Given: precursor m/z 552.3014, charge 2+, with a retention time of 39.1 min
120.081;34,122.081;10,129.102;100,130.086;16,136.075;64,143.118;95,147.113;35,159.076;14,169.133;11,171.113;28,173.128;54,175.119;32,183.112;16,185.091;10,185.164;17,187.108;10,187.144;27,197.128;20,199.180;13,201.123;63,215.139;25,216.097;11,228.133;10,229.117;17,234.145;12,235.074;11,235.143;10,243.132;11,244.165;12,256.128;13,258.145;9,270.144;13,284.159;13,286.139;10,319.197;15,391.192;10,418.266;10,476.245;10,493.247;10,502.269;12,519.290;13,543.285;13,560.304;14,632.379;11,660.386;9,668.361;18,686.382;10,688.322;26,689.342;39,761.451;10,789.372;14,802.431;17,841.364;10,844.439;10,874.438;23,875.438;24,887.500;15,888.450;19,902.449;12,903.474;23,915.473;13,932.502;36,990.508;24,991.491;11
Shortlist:
1) ISTLEGDLQK (99%)
PTMs: none; Chemical formula: C47H82N12O18; Precursor error: +1.1 ppm; Cleavages seen: 6 of 9; Neutral mass: 1102.588 Da
Identified fragments:
147.113 y1
560.304 y5
689.342 y6
802.431 y7
903.474 y8
990.508 y9
201.123 b2
129.102 y1-H2O
130.086 y1-NH3
258.145 y2-NH3
183.112 b2-H2O
284.159 b3-H2O
173.128 a2
286.139 internal GDL

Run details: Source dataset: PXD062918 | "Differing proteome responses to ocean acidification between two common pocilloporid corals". The sample was prepared from Stylophora pistillata. Tissue lysed in 5% SDS buffer with grinding and sonication, reduced (DTT), alkylated (IAA), ethanol-precipitated, digested with trypsin, C18 SPE desalted; label-free LC-MS/MS on Q Exactive HF (P. damicornis) and Orbitrap Fusion Lumos. The sample: material: whole body tissue; treatment: seawater pCO2 ~480 ppm (control); time: 62 days; medium: seawater at 28 C; method: Q Exactive HF, label-free. Enzyme: trypsin. The experiment used HCD for fragmentation.